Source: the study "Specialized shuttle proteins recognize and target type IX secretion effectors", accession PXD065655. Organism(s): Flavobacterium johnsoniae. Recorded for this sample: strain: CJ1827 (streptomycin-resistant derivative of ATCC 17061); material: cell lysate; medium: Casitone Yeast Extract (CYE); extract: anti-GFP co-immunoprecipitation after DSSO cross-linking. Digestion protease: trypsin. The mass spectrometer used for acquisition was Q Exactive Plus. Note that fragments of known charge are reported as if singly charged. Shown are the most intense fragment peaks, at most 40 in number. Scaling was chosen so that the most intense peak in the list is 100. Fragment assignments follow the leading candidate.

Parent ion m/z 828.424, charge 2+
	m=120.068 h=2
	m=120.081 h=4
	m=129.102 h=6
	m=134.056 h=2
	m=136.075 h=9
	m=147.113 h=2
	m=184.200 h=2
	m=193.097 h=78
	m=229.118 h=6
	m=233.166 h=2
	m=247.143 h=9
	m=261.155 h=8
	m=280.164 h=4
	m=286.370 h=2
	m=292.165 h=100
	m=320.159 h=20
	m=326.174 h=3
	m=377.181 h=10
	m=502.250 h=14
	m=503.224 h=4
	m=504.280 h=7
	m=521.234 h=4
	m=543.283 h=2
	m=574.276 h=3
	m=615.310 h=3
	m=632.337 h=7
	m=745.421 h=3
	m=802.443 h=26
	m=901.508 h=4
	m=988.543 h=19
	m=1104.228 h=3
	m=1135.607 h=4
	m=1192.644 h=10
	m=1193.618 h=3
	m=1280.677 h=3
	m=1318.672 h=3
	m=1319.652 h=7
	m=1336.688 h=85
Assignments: 147.11: y1; 261.16: y2; 504.28: y5; 632.34: y6; 745.42: y7; 802.44: y8; 901.51: y9; 988.54: y10; 1135.61: y11; 1192.64: y12; 1336.69: y14; 320.16: b2; 377.18: b3; 521.23: b5; 129.10: y1-H2O; 615.31: y6-NH3; 1318.67: y14-H2O; 1319.65: y14-NH3; 503.22: b5-H2O; 193.10: a1; 292.17: a2; 120.08: imm F; 136.08: imm Y
Best candidate: (cam)-YVGSGFSVGLQGSVNK (50%)
Measured neutral mass: 1654.833 Da